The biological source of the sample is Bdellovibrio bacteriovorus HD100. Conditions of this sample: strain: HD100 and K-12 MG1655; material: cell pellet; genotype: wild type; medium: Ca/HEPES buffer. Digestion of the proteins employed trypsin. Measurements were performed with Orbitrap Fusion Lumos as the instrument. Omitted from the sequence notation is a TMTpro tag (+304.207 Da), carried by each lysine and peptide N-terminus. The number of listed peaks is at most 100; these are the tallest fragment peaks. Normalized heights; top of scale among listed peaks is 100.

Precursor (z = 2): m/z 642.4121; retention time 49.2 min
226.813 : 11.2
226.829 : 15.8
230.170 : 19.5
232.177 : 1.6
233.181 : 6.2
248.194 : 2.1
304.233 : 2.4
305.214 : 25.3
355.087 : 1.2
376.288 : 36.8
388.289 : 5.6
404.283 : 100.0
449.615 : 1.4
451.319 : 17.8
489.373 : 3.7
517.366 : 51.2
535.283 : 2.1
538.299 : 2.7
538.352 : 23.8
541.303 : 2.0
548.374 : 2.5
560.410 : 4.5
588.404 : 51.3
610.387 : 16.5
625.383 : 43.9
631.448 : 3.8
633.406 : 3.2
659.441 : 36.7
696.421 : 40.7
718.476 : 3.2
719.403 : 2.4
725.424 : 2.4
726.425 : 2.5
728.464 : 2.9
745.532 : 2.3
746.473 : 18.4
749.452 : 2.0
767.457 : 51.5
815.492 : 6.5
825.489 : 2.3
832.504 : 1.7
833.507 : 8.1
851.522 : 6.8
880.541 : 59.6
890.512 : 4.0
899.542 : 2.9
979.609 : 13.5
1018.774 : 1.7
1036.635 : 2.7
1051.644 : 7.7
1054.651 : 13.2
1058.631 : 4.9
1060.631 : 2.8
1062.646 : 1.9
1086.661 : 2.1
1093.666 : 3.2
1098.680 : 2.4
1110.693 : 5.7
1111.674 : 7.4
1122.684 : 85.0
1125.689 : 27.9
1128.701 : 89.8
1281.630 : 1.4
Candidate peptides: {"VIAASSK": "99%"}
PTMs: only the fixed ones
Formula: C45[13C]14H104N10[15N]4O16
Theoretical neutral mass: 1282.8106 Da
Precursor error: -0.7 ppm
Share of listed intensity explained: 60%
Residues the ladder does not order: none
Fragment annotation: 305.214 = whole tag | 376.288 = a1+ | 404.283 = b1+ | 451.319 = y1+ | 489.373 = a2+ | 517.366 = b2+ | 538.352 = y2+ | 560.410 = a3+ | 588.404 = b3+ | 625.383 = y3+ | 631.448 = a4+ | 633.406 = precursor-H2O++ | 659.441 = b4+ | 696.421 = y4+ | 718.476 = a5+ | 728.464 = b5-H2O+ | 746.473 = b5+ | 749.452 = y5-H2O+ | 767.457 = y5+ | 815.492 = b6-H2O+ | 833.507 = b6+ | 880.541 = y6+